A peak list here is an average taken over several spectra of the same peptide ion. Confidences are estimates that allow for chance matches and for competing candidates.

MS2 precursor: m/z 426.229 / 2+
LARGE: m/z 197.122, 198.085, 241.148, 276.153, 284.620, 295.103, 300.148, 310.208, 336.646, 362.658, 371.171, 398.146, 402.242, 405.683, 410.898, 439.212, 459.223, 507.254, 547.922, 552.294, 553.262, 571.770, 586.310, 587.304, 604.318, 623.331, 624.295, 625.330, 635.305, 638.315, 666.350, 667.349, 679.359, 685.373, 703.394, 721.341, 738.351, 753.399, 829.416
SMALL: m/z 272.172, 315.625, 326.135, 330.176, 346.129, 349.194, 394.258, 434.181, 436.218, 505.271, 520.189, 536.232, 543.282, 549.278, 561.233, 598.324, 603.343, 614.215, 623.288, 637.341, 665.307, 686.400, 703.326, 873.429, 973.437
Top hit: LDALYEK, probability 0.99
Molecular formula: C39H62N8O13
Share of listed intensity explained: 25%
Residues the ladder does not order: E6-K7
Identified fragments:
y2: 276.153
y3: 439.212
y4: 552.294
y5: 623.331
y6: 738.351
b3: 300.148
y6-NH3: 721.341

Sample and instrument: Organism: Zea mays. Fragmentation was carried out by CID.